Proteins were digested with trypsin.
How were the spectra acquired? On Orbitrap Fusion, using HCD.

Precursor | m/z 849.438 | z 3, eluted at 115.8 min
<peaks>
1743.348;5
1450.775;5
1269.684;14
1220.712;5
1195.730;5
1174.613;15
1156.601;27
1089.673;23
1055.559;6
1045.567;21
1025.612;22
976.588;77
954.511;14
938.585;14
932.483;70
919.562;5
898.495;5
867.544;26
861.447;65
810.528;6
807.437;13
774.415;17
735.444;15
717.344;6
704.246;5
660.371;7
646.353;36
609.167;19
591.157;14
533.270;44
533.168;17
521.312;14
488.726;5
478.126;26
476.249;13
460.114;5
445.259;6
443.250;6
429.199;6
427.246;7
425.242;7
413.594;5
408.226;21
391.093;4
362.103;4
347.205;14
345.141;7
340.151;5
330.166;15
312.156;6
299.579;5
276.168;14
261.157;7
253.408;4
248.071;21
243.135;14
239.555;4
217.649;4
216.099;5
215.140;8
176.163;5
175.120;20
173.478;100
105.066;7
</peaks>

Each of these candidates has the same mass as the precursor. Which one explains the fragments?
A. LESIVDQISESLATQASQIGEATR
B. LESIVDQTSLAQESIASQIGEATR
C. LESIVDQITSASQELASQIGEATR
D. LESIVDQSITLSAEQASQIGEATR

C: LESIVDQITSASQELASQIGEATR. b and y ions that find a matching peak: 13 for A, 13 for B, 15 for C and 12 for D.

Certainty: very high, 99%
Peaks accounted for:
175.120,y1
215.140,a2
216.099,internal SQ
243.135,b2
276.168,y2
312.156,b3-H2O
330.166,b3
345.141,internal SQE
347.205,y3
425.242,b4-H2O
443.250,b4
476.249,y4
533.270,y5
646.353,y6
774.415,y7
861.447,y8
898.495,b8
932.483,y9
1045.567,y10
1156.601,y11-H2O
1174.613,y11